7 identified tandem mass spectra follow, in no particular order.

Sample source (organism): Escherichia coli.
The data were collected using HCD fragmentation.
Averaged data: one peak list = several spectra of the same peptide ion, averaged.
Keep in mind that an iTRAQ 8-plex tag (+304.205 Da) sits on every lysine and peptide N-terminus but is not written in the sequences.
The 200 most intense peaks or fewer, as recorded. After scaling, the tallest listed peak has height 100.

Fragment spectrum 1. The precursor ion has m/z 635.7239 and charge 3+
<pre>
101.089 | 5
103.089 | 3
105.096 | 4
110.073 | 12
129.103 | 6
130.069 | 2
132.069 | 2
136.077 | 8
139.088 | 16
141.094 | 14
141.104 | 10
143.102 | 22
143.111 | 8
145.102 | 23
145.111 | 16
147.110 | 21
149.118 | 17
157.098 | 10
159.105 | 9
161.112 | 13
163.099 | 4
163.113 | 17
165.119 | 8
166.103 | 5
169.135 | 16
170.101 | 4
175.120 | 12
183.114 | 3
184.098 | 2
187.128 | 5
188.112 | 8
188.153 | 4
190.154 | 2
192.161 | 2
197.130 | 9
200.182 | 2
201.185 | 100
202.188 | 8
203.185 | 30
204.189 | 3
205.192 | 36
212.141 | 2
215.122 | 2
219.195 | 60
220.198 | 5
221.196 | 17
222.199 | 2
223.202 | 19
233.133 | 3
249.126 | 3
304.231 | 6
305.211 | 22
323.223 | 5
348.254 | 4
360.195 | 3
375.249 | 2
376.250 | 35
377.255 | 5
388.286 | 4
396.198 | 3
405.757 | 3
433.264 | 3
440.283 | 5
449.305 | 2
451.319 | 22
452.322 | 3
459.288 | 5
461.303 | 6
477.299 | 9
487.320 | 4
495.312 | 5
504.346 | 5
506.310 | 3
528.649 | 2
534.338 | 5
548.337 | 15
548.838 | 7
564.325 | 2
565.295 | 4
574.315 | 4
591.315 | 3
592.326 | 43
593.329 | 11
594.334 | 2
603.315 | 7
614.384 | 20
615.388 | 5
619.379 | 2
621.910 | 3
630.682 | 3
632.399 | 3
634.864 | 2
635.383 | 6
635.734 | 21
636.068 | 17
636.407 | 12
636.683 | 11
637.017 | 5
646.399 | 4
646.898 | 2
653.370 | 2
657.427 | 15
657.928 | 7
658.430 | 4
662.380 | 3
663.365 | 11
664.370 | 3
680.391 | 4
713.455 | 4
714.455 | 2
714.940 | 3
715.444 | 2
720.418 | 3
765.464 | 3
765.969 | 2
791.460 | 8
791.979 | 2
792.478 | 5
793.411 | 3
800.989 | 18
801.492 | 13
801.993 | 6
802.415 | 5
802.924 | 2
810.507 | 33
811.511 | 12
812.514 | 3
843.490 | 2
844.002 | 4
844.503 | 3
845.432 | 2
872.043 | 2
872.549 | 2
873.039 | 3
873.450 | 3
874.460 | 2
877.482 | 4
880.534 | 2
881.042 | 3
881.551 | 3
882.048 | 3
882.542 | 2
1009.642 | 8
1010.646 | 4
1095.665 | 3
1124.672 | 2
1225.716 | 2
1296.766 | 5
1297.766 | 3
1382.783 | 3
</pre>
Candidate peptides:
- ATN[+0.9840]AKPVYK, probability 0.99
Modified residues: deamidation on N3; Matched intensity: 32%; Cleavages seen: 8 of 8; Residues the ladder does not order: none
Matched peaks: 451.319 (y1), 614.384 (y2), 713.455 (y3), 810.507 (y4), 405.757 (y4^2), 621.910 (y5^2), 657.427 (y6^2), 714.940 (y7^2), 765.464 (y8^2), 376.250 (b1), 477.299 (b2), 592.326 (b3), 663.365 (b4), 1095.665 (b5), 548.337 (b5^2), 646.399 (b7^2), 459.288 (b2-H2O), 574.315 (b3-H2O), 348.254 (a1), 449.305 (a2), 635.734 (prec^3), 360.195 (int. PVY), 619.379 (int. N[+0.9840]AK), 720.418 (int. TN[+0.9840]AK), 136.077 (imm(Y)), 305.211 (whole tag), 377.255 (b1 isotope), 452.322 (y1 isotope), 548.838 (b5^2 isotope), 593.329 (b3 isotope), 594.334 (b3 2nd isotope), 615.388 (y2 isotope), 636.068 (prec^3 isotope), 636.407 (prec^3 2nd isotope), 646.898 (b7^2 isotope), 657.928 (y6^2 isotope), 658.430 (y6^2 2nd isotope), 664.370 (b4 isotope), 714.455 (y3 isotope), 715.444 (y7^2 isotope), 765.969 (y8^2 isotope), 811.511 (y4 isotope), 812.514 (y4 2nd isotope)

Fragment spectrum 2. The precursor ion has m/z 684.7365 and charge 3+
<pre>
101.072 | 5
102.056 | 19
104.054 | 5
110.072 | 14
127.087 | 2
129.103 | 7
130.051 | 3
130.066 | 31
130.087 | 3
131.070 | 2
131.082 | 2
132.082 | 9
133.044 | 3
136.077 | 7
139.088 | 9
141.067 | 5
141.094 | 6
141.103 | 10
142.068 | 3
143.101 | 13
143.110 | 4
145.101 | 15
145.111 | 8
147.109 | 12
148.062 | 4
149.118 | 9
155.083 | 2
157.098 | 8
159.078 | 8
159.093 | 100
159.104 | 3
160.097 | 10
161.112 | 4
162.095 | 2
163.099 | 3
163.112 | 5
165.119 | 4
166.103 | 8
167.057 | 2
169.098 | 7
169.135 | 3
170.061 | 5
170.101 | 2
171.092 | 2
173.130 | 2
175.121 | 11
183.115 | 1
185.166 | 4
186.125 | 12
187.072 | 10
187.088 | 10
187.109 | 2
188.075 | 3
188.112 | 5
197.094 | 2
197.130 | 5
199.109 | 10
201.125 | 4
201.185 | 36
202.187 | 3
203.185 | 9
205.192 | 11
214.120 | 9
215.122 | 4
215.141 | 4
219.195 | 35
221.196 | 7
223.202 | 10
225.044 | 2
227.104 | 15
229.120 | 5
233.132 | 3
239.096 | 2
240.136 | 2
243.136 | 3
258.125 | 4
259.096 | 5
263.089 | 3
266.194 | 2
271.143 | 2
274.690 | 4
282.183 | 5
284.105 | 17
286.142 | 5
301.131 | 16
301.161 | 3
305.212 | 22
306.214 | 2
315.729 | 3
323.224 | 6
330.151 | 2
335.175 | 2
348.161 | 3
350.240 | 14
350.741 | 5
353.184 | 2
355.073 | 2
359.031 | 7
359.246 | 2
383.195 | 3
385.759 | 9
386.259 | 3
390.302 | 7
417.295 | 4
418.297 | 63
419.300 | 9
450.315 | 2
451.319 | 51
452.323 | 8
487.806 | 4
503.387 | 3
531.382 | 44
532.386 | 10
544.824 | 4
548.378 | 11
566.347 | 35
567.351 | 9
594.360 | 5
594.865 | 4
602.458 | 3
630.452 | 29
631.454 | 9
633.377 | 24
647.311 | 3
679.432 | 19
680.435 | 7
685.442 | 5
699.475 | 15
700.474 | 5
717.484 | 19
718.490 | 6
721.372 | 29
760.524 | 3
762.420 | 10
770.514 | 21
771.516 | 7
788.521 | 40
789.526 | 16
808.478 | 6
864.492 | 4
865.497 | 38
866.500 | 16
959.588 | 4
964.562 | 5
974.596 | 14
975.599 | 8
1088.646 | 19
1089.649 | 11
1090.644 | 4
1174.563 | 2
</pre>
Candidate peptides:
- IIVSAWNVGELDK, probability 0.99
Modified residues: only the fixed ones; Matched intensity: 57%; Cleavages seen: 12 of 12; Residues the ladder does not order: none
Matched peaks: 451.319 (y1), 566.347 (y2), 679.432 (y3), 808.478 (y4), 865.497 (y5), 964.562 (y6), 418.297 (b1), 531.382 (b2), 630.452 (b3), 717.484 (b4), 788.521 (b5), 974.596 (b6), 1088.646 (b7), 699.475 (b4-H2O), 770.514 (b5-H2O), 390.302 (a1), 503.387 (a2), 602.458 (a3), 760.524 (a5), 129.103 (int. VG-CO), 131.082 (int. SA-CO), 141.067 (int. SA-H2O), 157.098 (int. VG), 159.078 (int. SA), 169.098 (int. VS-H2O), 186.125 (int. NV-CO), 187.072 (int. GE), 187.109 (int. VS), 201.125 (int. LD-CO), 214.120 (int. NV), 215.141 (int. EL-CO), 229.120 (int. LD), 243.136 (int. EL), 258.125 (int. AW), 271.143 (int. NVG), 286.142 (int. VGE), 301.131 (int. WN), 102.056 (imm(E)), 159.093 (imm(W)), 305.212 (whole tag), 160.097 (imm(W) isotope), 170.101 (int. VS-H2O isotope), 188.075 (int. GE isotope), 306.214 (whole tag isotope), 419.300 (b1 isotope), 452.323 (y1 isotope), 532.386 (b2 isotope), 567.351 (y2 isotope), 631.454 (b3 isotope), 680.435 (y3 isotope), 700.474 (b4-H2O isotope), 718.490 (b4 isotope), 771.516 (b5-H2O isotope), 789.526 (b5 isotope), 866.500 (y5 isotope), 975.599 (b6 isotope), 1089.649 (b7 isotope), 1090.644 (b7 2nd isotope)

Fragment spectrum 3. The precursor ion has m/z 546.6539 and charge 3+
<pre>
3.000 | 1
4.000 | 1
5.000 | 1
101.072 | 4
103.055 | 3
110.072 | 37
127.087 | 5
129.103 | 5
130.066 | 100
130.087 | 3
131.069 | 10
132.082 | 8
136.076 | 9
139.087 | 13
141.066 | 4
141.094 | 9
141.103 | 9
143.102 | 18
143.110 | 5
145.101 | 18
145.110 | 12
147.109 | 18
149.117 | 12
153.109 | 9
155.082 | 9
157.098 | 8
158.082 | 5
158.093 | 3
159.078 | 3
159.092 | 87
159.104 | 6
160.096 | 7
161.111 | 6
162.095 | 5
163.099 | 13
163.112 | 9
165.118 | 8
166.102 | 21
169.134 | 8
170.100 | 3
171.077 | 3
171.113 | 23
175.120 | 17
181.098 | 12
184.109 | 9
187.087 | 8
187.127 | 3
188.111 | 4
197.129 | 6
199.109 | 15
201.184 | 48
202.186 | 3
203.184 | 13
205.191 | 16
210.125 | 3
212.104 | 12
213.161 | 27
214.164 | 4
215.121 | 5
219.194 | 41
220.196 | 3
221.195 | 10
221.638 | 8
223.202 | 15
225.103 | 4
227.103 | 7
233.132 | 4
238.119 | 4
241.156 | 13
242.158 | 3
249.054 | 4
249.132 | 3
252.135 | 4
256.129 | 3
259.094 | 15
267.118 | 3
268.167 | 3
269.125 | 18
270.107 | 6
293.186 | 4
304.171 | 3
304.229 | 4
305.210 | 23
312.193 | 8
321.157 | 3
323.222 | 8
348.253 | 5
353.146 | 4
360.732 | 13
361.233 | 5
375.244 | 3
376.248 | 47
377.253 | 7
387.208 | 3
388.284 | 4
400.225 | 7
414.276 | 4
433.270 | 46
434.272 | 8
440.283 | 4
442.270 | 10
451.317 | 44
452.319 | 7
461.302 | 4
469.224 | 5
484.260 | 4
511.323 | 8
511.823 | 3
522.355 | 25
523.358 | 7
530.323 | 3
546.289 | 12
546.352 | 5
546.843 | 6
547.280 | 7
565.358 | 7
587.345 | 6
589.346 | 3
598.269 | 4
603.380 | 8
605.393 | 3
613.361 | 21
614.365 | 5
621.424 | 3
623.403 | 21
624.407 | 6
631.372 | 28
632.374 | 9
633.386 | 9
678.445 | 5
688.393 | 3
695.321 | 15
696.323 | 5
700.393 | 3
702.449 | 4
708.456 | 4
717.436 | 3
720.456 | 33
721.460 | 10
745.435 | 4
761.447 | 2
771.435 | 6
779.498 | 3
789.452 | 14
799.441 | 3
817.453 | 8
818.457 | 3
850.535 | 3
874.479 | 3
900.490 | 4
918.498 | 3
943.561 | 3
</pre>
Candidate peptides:
- AGPTWTPTAK, probability 0.99
Modified residues: only the fixed ones; Matched intensity: 34%; Cleavages seen: 9 of 9; Residues the ladder does not order: none
Matched peaks: 451.317 (y1), 522.355 (y2), 623.403 (y3), 720.456 (y4), 360.732 (y4^2), 376.248 (b1), 433.270 (b2), 530.323 (b3), 631.372 (b4), 817.453 (b5), 918.498 (b6), 605.393 (y3-H2O), 702.449 (y4-H2O), 613.361 (b4-H2O), 799.441 (b5-H2O), 900.490 (b6-H2O), 348.253 (a1), 603.380 (a4), 789.452 (a5), 238.119 (int. GPT-H2O), 256.129 (int. GPT), 159.092 (imm(W)), 305.210 (whole tag), 160.096 (imm(W) isotope), 361.233 (y4^2 isotope), 377.253 (b1 isotope), 434.272 (b2 isotope), 452.319 (y1 isotope), 523.358 (y2 isotope), 614.365 (b4-H2O isotope), 624.407 (y3 isotope), 632.374 (b4 isotope), 721.460 (y4 isotope), 818.457 (b5 isotope)

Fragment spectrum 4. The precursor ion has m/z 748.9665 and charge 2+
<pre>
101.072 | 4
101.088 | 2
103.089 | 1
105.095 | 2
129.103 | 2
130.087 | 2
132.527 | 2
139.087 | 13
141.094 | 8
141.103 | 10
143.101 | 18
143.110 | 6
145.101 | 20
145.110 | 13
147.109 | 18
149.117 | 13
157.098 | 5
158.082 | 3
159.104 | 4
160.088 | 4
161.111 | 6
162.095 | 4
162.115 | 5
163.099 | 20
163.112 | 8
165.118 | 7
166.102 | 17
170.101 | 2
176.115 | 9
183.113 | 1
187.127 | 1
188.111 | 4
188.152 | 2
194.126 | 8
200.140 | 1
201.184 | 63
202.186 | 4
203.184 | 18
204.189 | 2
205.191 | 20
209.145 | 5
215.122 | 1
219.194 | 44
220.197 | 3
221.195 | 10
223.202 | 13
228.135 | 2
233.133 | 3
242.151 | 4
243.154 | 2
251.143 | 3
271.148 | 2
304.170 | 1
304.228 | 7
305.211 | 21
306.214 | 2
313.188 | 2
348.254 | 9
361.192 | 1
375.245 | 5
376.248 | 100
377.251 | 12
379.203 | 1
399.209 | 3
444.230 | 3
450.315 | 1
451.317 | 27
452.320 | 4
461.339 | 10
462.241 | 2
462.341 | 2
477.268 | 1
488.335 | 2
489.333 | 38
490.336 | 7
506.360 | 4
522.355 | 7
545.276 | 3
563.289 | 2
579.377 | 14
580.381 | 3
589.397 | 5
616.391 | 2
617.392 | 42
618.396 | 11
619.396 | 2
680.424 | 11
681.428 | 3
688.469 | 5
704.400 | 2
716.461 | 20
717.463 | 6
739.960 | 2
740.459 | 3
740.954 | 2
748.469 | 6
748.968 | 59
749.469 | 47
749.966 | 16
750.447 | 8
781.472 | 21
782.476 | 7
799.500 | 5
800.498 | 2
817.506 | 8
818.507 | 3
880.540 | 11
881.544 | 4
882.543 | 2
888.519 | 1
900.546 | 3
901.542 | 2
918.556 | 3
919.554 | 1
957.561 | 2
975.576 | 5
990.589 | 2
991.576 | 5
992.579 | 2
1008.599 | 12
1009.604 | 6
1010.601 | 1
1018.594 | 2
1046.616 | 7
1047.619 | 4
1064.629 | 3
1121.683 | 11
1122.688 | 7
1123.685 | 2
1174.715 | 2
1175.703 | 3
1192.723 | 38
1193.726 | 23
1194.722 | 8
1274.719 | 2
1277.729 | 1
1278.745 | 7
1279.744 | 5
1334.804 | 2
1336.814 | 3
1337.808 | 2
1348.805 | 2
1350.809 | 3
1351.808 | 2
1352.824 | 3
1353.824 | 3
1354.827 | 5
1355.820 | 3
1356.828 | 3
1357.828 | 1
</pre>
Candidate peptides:
- AIQVTTGAK, probability 0.99
Modified residues: only the fixed ones; Matched intensity: 50%; Cleavages seen: 8 of 8; Residues the ladder does not order: none
Matched peaks: 451.317 (y1), 522.355 (y2), 579.377 (y3), 680.424 (y4), 781.472 (y5), 880.540 (y6), 1008.599 (y7), 1121.683 (y8), 376.248 (b1), 489.333 (b2), 617.392 (b3), 716.461 (b4), 817.506 (b5), 918.556 (b6), 975.576 (b7), 1046.616 (b8), 990.589 (y7-H2O), 991.576 (y7-NH3), 799.500 (b5-H2O), 900.546 (b6-H2O), 957.561 (b7-H2O), 348.254 (a1), 461.339 (a2), 589.397 (a3), 688.469 (a4), 739.960 (prec-H2O^2), 740.459 (prec-NH3^2), 748.968 (prec^2), 101.072 (imm(Q)), 305.211 (whole tag), 306.214 (whole tag isotope), 377.251 (b1 isotope), 452.320 (y1 isotope), 462.341 (a2 isotope), 490.336 (b2 isotope), 580.381 (y3 isotope), 618.396 (b3 isotope), 619.396 (b3 2nd isotope), 681.428 (y4 isotope), 717.463 (b4 isotope), 740.954 (prec-NH3^2 isotope), 749.469 (prec^2 isotope), 749.966 (prec^2 2nd isotope), 782.476 (y5 isotope), 800.498 (b5-H2O isotope), 818.507 (b5 isotope), 881.544 (y6 isotope), 882.543 (y6 2nd isotope), 901.542 (b6-H2O isotope), 919.554 (b6 isotope), 992.579 (y7-NH3 isotope), 1009.604 (y7 isotope), 1010.601 (y7 2nd isotope), 1047.619 (b8 isotope), 1122.688 (y8 isotope), 1123.685 (y8 2nd isotope)

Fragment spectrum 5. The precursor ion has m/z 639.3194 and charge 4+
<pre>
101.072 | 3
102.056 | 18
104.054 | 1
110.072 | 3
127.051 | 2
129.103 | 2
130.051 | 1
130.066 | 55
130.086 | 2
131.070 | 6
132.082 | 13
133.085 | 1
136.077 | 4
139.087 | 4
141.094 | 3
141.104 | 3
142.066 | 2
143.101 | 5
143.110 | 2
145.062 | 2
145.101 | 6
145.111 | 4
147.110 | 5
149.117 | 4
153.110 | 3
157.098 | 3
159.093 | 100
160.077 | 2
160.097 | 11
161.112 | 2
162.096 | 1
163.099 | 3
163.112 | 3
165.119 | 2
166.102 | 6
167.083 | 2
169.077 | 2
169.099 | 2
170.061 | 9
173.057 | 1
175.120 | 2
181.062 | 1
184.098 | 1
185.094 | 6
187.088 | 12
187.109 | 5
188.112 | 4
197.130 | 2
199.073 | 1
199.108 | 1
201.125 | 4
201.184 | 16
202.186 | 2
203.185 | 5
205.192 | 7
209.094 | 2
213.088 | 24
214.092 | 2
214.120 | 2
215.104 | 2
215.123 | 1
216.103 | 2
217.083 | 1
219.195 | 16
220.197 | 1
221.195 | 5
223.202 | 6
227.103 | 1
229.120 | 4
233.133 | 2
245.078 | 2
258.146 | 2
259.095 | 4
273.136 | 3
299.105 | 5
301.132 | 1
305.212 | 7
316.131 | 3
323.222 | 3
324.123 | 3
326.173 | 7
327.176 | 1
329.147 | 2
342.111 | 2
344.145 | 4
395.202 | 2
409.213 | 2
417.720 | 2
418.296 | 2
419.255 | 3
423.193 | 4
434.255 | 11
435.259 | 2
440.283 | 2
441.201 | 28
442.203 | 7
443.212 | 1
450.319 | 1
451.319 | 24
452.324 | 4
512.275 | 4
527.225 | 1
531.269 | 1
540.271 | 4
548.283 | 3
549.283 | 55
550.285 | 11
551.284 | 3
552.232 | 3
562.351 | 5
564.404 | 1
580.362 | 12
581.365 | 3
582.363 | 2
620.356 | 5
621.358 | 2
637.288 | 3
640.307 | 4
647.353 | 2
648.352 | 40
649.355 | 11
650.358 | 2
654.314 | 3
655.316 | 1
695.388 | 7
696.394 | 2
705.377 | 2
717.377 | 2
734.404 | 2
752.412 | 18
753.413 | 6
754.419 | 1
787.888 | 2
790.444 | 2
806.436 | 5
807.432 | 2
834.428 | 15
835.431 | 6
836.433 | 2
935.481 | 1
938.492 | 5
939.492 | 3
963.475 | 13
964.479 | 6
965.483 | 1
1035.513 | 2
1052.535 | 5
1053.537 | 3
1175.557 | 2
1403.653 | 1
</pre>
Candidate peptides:
- EDVWEPDLDVNWGDEK, probability 0.99
Modified residues: only the fixed ones; Matched intensity: 64%; Cleavages seen: 12 of 15; Residues the ladder does not order: P6-D7, L8-V10
Matched peaks: 451.319 (y1), 580.362 (y2), 695.388 (y3), 752.412 (y4), 938.492 (y5), 1052.535 (y6), 434.255 (b1), 549.283 (b2), 648.352 (b3), 834.428 (b4), 963.475 (b5), 1175.557 (b7), 562.351 (y2-H2O), 734.404 (y4-H2O), 1035.513 (y6-NH3), 787.888 (y11-NH3^2), 531.269 (b2-H2O), 620.356 (a3), 806.436 (a4), 935.481 (a5), 145.062 (int. GD-CO), 173.057 (int. GD), 185.094 (int. PD-CO), 187.109 (int. DV-CO), 199.108 (int. EP-CO), 201.125 (int. DL-CO), 209.094 (int. EP-H2O), 213.088 (int. PD), 214.120 (int. VN), 215.104 (int. DV), 217.083 (int. DE-CO), 227.103 (int. EP), 229.120 (int. DL), 245.078 (int. DE), 273.136 (int. NW-CO), 301.132 (int. NW), 316.131 (int. WE), 326.173 (int. PDL), 329.147 (int. DVN), 344.145 (int. DLD), 441.201 (int. PDLD), 443.212 (int. DLDV), 540.271 (int. PDLDV), 654.314 (int. PDLDVN), 102.056 (imm(E)), 159.093 (imm(W)), 305.212 (whole tag), 160.097 (imm(W) isotope), 214.092 (int. PD isotope), 327.176 (int. PDL isotope), 435.259 (b1 isotope), 442.203 (int. PDLD isotope), 452.324 (y1 isotope), 550.285 (b2 isotope), 551.284 (b2 2nd isotope), 581.365 (y2 isotope), 582.363 (y2 2nd isotope), 621.358 (a3 isotope), 649.355 (b3 isotope), 650.358 (b3 2nd isotope), 655.316 (int. PDLDVN isotope), 696.394 (y3 isotope), 753.413 (y4 isotope), 754.419 (y4 2nd isotope), 807.432 (a4 isotope), 835.431 (b4 isotope), 836.433 (b4 2nd isotope), 939.492 (y5 isotope), 964.479 (b5 isotope), 965.483 (b5 2nd isotope), 1053.537 (y6 isotope)

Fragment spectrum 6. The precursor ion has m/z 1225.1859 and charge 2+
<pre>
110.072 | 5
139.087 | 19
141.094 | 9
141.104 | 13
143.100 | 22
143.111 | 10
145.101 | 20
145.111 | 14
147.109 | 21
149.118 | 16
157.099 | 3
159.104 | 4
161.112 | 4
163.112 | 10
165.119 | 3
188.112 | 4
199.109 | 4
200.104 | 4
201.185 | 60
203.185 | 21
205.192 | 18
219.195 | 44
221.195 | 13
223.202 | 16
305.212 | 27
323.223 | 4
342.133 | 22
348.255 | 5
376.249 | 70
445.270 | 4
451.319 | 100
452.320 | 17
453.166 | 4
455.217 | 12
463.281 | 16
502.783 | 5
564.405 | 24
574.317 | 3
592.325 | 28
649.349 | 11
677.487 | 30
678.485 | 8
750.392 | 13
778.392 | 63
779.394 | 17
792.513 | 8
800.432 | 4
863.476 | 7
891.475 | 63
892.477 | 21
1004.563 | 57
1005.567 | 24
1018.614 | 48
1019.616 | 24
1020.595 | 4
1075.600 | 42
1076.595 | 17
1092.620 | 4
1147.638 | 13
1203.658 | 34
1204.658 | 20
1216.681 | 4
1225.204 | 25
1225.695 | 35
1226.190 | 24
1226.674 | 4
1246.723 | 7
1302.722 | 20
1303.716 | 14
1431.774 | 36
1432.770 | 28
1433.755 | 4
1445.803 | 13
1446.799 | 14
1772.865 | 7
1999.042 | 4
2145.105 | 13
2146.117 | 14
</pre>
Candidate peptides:
- ASEGELLAQVEPEDLIK, probability 0.99
Modified residues: only the fixed ones; Matched intensity: 73%; Cleavages seen: 15 of 16; Residues the ladder does not order: P12-E13
Matched peaks: 451.319 (y1), 564.405 (y2), 677.487 (y3), 792.513 (y4), 1018.614 (y6), 1147.638 (y7), 1246.723 (y8), 1445.803 (y10), 376.249 (b1), 463.281 (b2), 592.325 (b3), 649.349 (b4), 778.392 (b5), 891.475 (b6), 1004.563 (b7), 1075.600 (b8), 1203.658 (b9), 1302.722 (b10), 1431.774 (b11), 1772.865 (b14), 1999.042 (b16), 445.270 (b2-H2O), 574.317 (b3-H2O), 348.255 (a1), 750.392 (a5), 863.476 (a6), 1216.681 (prec-NH3^2), 1225.204 (prec^2), 200.104 (int. AQ), 342.133 (int. PED), 455.217 (int. VEPE), 305.212 (whole tag), 452.320 (y1 isotope), 678.485 (y3 isotope), 779.394 (b5 isotope), 892.477 (b6 isotope), 1005.567 (b7 isotope), 1019.616 (y6 isotope), 1076.595 (b8 isotope), 1204.658 (b9 isotope), 1225.695 (prec^2 isotope), 1226.190 (prec^2 2nd isotope), 1226.674 (prec^2 3rd isotope), 1303.716 (b10 isotope), 1432.770 (b11 isotope), 1433.755 (b11 2nd isotope), 1446.799 (y10 isotope)

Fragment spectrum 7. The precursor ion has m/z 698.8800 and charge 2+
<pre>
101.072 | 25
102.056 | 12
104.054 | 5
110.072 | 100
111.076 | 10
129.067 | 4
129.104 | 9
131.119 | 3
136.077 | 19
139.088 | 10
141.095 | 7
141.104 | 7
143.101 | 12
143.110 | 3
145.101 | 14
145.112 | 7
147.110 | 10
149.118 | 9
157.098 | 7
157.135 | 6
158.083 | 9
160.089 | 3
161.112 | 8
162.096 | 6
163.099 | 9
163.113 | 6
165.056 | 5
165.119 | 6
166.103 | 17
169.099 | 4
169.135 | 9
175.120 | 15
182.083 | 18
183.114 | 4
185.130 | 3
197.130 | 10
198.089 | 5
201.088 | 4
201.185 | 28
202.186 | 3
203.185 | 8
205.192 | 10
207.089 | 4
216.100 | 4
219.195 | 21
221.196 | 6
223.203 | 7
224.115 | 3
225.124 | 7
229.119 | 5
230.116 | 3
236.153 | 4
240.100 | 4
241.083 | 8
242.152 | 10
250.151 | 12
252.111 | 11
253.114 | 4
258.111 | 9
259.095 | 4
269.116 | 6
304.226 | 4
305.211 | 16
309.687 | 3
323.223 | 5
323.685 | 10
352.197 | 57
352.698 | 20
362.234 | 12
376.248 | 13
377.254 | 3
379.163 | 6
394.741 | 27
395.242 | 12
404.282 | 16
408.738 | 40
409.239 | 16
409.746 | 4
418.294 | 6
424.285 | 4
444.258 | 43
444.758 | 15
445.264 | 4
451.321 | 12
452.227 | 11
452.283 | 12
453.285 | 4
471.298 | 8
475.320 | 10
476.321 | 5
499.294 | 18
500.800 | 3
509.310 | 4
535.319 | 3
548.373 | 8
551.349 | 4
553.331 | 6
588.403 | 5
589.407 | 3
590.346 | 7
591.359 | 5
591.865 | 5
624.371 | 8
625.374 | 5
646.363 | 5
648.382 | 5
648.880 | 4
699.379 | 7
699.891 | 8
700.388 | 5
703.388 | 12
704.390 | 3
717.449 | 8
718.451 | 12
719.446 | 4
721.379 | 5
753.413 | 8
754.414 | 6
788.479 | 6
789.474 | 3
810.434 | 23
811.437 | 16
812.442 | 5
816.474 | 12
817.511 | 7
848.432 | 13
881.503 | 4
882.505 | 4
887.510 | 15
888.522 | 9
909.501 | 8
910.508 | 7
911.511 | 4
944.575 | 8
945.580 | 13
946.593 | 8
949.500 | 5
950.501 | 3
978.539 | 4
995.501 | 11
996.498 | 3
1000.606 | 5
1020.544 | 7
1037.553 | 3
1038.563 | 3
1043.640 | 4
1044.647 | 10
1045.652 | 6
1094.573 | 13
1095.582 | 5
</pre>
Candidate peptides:
- GHFGLALQSY, probability 0.99
Modified residues: only the fixed ones; Matched intensity: 31%; Cleavages seen: 9 of 9; Residues the ladder does not order: none
Matched peaks: 182.083 (y1), 269.116 (y2), 362.234 (b1), 499.294 (b2), 646.363 (b3), 703.388 (b4), 816.474 (b5), 408.738 (b5^2), 887.510 (b6), 444.258 (b6^2), 1000.606 (b7), 500.800 (b7^2), 379.163 (y3-H2O), 471.298 (a2), 788.479 (a5), 242.152 (int. GLA), 101.072 (imm(Q)), 110.072 (imm(H)), 136.077 (imm(Y)), 305.211 (whole tag), 111.076 (imm(H) isotope), 409.239 (b5^2 isotope), 409.746 (b5^2 2nd isotope), 444.758 (b6^2 isotope), 445.264 (b6^2 2nd isotope), 704.390 (b4 isotope), 789.474 (a5 isotope), 888.522 (b6 isotope)